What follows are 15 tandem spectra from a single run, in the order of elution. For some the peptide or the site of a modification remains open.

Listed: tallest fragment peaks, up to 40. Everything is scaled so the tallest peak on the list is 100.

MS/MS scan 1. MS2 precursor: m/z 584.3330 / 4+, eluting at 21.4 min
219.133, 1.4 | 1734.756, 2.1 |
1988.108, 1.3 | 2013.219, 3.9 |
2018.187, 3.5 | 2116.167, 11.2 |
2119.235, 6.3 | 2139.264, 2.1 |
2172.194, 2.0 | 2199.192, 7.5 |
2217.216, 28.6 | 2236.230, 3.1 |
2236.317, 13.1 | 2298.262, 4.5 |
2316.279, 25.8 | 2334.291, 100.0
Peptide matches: unknown
Precursor neutral mass: 2333.303 Da

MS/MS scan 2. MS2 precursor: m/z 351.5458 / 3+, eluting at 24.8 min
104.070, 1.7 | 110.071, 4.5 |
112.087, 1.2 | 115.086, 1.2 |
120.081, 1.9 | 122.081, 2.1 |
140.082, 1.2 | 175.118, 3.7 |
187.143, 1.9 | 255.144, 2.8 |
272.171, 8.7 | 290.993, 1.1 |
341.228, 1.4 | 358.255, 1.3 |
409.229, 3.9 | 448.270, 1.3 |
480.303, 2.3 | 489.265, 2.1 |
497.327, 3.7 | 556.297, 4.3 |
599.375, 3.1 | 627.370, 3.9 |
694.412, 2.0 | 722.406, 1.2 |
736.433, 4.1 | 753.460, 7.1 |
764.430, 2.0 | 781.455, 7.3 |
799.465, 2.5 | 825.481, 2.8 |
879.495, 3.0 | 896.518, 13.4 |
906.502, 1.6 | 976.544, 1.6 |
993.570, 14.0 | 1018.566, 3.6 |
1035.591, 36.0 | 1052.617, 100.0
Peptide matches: {"RALRFHPR": "99%"}
Modifications: none
Bond coverage: 7 of 7
Organism: Bos taurus
Precursor neutral mass: 1051.616 Da
Annotation: {"175.118": "y1", "272.171": "y2", "409.229": "y3", "556.297": "y4", "825.481": "y6", "896.518": "y7", "341.228": "b3", "497.327": "b4", "781.455": "b6", "255.144": "y2-NH3", "879.495": "y7-NH3", "480.303": "b4-NH3", "627.370": "b5-NH3", "764.430": "b6-NH3", "753.460": "a6", "1052.617": "precursor", "110.071": "imm. H", "112.087": "imm. R-NH3", "120.081": "imm. F"}

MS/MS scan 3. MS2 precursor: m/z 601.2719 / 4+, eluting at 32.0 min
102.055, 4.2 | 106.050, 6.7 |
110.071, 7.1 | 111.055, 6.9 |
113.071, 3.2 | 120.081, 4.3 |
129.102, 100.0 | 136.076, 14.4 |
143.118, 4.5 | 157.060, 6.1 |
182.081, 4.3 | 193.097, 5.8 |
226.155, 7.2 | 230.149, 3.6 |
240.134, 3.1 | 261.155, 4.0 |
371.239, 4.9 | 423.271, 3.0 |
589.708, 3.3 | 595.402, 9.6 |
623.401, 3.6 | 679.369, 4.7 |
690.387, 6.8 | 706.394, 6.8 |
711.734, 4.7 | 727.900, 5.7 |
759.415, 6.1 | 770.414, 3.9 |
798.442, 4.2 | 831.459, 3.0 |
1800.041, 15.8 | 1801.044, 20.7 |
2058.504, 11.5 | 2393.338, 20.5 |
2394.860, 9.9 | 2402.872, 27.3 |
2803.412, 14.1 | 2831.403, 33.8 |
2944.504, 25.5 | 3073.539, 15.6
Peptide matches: no reliable match
Precursor neutral mass: 2401.058 Da

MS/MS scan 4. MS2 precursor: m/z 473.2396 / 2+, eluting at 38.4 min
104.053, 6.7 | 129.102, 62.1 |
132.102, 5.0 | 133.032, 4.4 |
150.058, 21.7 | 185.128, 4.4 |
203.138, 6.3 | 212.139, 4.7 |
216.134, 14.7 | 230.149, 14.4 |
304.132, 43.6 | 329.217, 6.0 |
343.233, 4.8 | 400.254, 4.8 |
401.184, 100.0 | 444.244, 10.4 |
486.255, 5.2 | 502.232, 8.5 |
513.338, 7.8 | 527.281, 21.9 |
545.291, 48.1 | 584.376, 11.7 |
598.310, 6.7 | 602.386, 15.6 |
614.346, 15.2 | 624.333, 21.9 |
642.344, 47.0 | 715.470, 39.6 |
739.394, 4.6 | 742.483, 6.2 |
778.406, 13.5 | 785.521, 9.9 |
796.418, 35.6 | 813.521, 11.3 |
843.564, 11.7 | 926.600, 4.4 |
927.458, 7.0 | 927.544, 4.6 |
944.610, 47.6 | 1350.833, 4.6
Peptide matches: {"SKIDTPPGM": "98%"}
Modifications: none
Bond coverage: 7 of 8
Organism: Bos taurus
Precursor neutral mass: 944.465 Da
Annotation: {"150.058": "y1", "304.132": "y3", "401.184": "y4", "502.232": "y5", "216.134": "b2", "329.217": "b3", "444.244": "b4", "545.291": "b5", "642.344": "b6", "739.394": "b7", "796.418": "b8", "527.281": "b5-H2O", "624.333": "b6-H2O", "778.406": "b8-H2O", "614.346": "a6", "104.053": "imm. M"}

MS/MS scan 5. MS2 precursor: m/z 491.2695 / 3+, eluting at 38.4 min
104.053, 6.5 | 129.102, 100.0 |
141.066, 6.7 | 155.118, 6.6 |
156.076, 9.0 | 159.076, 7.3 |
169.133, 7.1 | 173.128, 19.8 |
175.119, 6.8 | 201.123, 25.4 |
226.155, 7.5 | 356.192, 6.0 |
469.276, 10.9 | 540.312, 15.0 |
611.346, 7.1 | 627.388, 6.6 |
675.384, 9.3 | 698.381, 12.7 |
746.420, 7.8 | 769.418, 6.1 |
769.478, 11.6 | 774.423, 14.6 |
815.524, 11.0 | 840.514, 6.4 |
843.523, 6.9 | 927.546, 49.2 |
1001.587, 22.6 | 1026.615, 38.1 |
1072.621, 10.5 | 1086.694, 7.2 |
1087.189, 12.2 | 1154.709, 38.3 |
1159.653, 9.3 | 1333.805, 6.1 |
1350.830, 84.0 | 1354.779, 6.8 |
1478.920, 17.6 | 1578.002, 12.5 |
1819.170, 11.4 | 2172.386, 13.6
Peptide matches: {"DKKSMIASAAITVH": "90%"}
Modifications: none
Bond coverage: 7 of 13
Organism: Bos taurus
Precursor neutral mass: 1470.787 Da
Annotation: {"156.076": "y1", "356.192": "y3", "469.276": "y4", "540.312": "y5", "611.346": "y6", "698.381": "y7", "769.418": "y8", "774.423": "b7", "746.420": "a7", "104.053": "imm. M"}

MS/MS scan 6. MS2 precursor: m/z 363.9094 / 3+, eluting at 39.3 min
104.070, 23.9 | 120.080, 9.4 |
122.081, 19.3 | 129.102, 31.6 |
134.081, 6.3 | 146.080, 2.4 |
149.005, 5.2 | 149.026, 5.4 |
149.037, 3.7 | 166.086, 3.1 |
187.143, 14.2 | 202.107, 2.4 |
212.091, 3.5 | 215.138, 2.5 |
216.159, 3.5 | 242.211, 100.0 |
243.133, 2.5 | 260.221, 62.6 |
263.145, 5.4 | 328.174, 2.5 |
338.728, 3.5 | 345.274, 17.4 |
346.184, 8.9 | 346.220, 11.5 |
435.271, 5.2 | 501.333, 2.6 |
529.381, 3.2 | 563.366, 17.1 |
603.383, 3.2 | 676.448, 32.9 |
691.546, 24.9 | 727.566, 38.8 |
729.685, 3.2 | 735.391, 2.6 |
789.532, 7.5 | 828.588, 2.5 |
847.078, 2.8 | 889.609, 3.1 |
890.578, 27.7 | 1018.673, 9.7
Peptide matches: {"AKTILKRLF": "99%"}
Modifications: none
Bond coverage: 7 of 8
Precursor neutral mass: 1088.706 Da
Annotation: {"166.086": "y1", "435.271": "y3", "563.366": "y4", "676.448": "y5", "338.728": "y5²⁺", "789.532": "y6", "890.578": "y7", "1018.673": "y8", "501.333": "y8-NH3²⁺", "120.080": "imm. F"}

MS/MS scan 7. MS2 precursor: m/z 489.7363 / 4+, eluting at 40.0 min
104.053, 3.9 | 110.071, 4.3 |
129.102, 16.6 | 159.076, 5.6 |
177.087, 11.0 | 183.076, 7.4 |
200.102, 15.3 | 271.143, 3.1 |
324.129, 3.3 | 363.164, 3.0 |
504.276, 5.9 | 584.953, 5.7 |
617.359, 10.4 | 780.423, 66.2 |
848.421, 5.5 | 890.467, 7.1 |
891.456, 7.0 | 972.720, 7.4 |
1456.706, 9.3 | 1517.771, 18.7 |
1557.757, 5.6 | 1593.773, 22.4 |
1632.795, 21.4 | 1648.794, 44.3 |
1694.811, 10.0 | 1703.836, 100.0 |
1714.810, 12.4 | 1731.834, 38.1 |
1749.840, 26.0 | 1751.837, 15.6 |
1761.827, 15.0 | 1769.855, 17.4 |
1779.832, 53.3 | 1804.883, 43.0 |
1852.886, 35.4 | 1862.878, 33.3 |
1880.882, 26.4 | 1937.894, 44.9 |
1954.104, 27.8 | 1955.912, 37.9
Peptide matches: {"ADHSVFERMRKYQMTG": "75%", "anything else": "25%"}
Precursor neutral mass: 1954.916 Da
Annotation: {"177.087": "y2", "1632.795": "y13", "1769.855": "y14", "324.129": "b3", "1648.794": "b13", "1779.832": "b14", "1880.882": "b15", "1751.837": "y14-H2O", "1761.827": "b14-H2O", "1862.878": "b15-H2O", "159.076": "a2", "1852.886": "a15", "1955.912": "precursor", "104.053": "imm. M", "110.071": "imm. H"}

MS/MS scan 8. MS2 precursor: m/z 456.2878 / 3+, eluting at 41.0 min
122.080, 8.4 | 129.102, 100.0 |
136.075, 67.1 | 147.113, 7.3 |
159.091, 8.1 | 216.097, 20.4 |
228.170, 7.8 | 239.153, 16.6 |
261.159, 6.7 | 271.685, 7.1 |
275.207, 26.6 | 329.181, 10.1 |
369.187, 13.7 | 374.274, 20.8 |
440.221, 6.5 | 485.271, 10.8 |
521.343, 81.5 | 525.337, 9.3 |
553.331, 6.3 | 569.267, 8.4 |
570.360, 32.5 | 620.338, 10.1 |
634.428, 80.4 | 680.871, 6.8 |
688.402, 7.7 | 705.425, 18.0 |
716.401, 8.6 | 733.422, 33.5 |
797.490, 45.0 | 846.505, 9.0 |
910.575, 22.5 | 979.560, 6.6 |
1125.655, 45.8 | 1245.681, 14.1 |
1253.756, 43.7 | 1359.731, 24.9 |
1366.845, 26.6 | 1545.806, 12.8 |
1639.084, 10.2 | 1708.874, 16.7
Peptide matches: {"LKSQLYLFVKK": "99%"}
Modifications: none
Bond coverage: 9 of 10
Precursor neutral mass: 1365.842 Da
Annotation: {"147.113": "y1", "275.207": "y2", "374.274": "y3", "521.343": "y4", "634.428": "y5", "797.490": "y6", "910.575": "y7", "1125.655": "y9", "1253.756": "y10", "570.360": "b5", "733.422": "b6", "846.505": "b7", "129.102": "y1-H2O", "553.331": "b5-NH3", "716.401": "b6-NH3", "705.425": "a6", "1366.845": "precursor", "216.097": "internal SQ", "228.170": "internal VK", "261.159": "internal LF", "329.181": "internal SQL", "136.075": "imm. Y"}

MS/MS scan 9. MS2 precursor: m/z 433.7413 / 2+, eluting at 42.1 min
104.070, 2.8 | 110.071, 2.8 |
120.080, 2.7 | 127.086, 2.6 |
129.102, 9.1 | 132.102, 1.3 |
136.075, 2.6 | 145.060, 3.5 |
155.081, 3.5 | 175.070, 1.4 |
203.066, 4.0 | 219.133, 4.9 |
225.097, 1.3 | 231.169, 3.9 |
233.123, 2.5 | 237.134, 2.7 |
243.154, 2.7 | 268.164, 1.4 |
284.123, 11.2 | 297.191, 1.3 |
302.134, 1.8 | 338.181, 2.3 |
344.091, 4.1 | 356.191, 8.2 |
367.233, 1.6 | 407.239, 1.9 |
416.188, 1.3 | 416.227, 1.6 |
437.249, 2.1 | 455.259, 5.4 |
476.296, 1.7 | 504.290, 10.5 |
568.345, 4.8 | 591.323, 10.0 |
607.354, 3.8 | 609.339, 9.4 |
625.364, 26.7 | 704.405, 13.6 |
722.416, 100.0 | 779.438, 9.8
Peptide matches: {"SGPGLVHSL": "99%"}
Modifications: none
Bond coverage: 8 of 8
Organism: Bos taurus
Precursor neutral mass: 865.468 Da
Annotation: {"132.102": "y1", "219.133": "y2", "356.191": "y3", "455.259": "y4", "568.345": "y5", "625.364": "y6", "722.416": "y7", "779.438": "y8", "145.060": "b2", "338.181": "y3-H2O", "437.249": "y4-H2O", "607.354": "y6-H2O", "704.405": "y7-H2O", "127.086": "internal GP-CO", "155.081": "internal GP", "225.097": "internal HS", "237.134": "internal VH", "268.164": "internal PGL", "367.233": "internal PGLV", "407.239": "internal GLVH", "504.290": "internal PGLVH", "591.323": "internal PGLVHS", "110.071": "imm. H"}

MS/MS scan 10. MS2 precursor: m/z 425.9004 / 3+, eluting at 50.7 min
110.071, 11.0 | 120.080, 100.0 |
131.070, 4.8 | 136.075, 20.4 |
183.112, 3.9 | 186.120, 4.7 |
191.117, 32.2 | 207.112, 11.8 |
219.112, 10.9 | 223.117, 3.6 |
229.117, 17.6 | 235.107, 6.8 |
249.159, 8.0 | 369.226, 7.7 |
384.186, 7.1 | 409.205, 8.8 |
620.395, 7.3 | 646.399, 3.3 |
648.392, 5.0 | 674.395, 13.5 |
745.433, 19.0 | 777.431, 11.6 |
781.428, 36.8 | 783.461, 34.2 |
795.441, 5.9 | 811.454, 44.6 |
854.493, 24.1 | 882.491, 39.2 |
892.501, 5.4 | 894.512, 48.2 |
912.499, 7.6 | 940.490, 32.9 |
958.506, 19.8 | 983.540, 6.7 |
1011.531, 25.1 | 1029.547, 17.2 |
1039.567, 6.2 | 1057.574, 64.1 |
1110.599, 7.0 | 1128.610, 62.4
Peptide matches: {"FAYLGRLAHEV": "98%"}
Modifications: none
Bond coverage: 5 of 10
Precursor neutral mass: 1274.679 Da
Annotation: {"384.186": "y3", "781.428": "y7", "894.512": "y8", "1057.574": "y9", "1128.610": "y10", "219.112": "b2", "892.501": "b8", "229.117": "y2-H2O", "1039.567": "y9-H2O", "1110.599": "y10-H2O", "191.117": "a2", "207.112": "internal AY-CO", "235.107": "internal AY", "110.071": "imm. H", "120.080": "imm. F", "136.075": "imm. Y"}

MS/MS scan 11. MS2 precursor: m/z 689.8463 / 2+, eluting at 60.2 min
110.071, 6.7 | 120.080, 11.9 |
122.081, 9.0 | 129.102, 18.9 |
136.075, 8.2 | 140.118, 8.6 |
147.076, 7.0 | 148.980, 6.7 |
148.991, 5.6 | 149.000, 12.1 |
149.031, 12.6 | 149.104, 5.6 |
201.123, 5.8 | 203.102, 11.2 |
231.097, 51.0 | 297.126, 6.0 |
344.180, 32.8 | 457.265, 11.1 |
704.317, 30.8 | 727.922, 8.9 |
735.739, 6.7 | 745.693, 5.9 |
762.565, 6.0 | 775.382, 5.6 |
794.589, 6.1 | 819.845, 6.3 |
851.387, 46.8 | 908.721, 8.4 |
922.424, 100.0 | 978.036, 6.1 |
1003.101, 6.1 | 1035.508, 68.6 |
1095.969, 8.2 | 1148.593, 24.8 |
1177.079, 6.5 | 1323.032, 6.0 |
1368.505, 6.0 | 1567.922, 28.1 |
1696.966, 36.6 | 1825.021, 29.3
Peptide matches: {"TEIIAFGDRIDE": "90%"}
Modifications: none
Bond coverage: 5 of 11
Organism: Bos taurus
Precursor neutral mass: 1377.678 Da
Annotation: {"704.317": "y6", "851.387": "y7", "922.424": "y8", "1035.508": "y9", "1148.593": "y10", "231.097": "b2", "344.180": "b3", "457.265": "b4", "203.102": "a2", "120.080": "imm. F"}

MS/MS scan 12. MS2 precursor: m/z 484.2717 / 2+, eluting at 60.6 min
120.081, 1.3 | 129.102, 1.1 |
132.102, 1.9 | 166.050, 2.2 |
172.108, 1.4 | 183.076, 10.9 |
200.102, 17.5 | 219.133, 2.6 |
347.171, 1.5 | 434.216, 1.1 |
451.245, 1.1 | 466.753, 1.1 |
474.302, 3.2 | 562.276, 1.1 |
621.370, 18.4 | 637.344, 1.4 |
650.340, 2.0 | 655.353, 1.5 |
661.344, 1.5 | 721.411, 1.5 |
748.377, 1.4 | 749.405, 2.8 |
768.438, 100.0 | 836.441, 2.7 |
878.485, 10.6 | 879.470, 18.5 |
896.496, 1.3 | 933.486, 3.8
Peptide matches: {"AQFFRVSL": "98%"}
Modifications: none
Bond coverage: 7 of 7
Precursor neutral mass: 966.529 Da
Annotation: {"132.102": "y1", "219.133": "y2", "474.302": "y4", "621.370": "y5", "768.438": "y6", "896.496": "y7", "200.102": "b2", "347.171": "b3", "650.340": "b5", "749.405": "b6", "836.441": "b7", "878.485": "y7-H2O", "879.470": "y7-NH3", "183.076": "b2-NH3", "172.108": "a2", "721.411": "a6", "451.245": "internal FFR", "120.081": "imm. F"}

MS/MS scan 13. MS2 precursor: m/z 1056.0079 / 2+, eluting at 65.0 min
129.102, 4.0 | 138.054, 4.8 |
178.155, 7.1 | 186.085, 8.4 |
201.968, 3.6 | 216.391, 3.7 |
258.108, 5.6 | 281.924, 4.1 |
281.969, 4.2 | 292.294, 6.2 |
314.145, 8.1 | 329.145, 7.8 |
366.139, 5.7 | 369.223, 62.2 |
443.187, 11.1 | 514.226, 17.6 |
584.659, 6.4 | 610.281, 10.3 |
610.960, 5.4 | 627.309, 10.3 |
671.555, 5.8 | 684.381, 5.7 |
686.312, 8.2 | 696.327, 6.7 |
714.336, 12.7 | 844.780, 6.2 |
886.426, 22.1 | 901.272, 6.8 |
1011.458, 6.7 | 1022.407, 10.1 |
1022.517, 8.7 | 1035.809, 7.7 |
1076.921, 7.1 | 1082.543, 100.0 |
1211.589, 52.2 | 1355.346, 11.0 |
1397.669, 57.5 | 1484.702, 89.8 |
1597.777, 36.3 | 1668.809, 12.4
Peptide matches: {"DMVPAISLAYEQAESDIMK": "60%", "anything else": "40%"}
Precursor neutral mass: 2110.001 Da
Annotation: {"1397.669": "y12", "1484.702": "y13", "1597.777": "y14", "1668.809": "y15", "443.187": "b4", "514.226": "b5", "627.309": "b6", "714.336": "b7", "129.102": "y1-H2O", "696.327": "b7-H2O", "329.145": "internal EQA"}

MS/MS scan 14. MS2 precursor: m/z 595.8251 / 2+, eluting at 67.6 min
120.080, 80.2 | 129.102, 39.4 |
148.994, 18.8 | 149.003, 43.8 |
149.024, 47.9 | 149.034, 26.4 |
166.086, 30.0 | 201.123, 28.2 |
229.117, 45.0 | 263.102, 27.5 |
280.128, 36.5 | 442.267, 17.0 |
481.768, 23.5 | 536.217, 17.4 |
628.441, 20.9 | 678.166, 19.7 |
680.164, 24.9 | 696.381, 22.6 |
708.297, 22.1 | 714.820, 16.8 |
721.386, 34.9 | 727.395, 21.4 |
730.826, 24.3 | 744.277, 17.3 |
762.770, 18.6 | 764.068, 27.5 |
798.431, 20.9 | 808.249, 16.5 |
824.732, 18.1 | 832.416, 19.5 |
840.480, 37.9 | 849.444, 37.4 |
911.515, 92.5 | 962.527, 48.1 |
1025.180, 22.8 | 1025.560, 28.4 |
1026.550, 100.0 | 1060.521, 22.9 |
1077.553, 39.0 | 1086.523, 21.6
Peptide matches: {"IDIQKELANF": "99%"}
Modifications: none
Bond coverage: 8 of 9
Organism: Bos taurus
Precursor neutral mass: 1189.636 Da
Annotation: {"166.086": "y1", "280.128": "y2", "721.386": "y6", "849.444": "y7", "962.527": "y8", "481.768": "y8²⁺", "1077.553": "y9", "229.117": "b2", "727.395": "b6", "840.480": "b7", "911.515": "b8", "1025.560": "b9", "263.102": "y2-NH3", "832.416": "y7-NH3", "1060.521": "y9-NH3", "201.123": "a2", "442.267": "internal KELA", "120.080": "imm. F"}

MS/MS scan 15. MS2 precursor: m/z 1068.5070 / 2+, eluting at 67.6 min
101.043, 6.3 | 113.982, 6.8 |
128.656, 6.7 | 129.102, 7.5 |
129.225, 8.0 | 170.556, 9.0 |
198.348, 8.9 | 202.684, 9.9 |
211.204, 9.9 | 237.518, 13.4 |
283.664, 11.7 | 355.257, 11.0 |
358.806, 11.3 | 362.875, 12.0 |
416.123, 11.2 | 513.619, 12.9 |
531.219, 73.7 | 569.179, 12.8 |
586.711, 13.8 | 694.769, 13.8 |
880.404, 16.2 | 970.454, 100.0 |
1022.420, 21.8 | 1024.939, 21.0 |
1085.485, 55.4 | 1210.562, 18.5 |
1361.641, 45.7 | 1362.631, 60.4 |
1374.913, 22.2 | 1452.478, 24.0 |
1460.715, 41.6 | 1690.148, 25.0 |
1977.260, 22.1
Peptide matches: {"INGNNYVYIDPTQLPYDH": "90%"}
Modifications: none
Bond coverage: 5 of 17
Precursor neutral mass: 2134.999 Da
Annotation: {"531.219": "y4", "970.454": "y8", "1085.485": "y9", "1361.641": "y11", "1460.715": "y12"}

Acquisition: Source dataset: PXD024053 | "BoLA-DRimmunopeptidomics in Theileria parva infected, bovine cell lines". The sample under study is from Bos taurus. The peptides went into the measurement without being digested by a protease.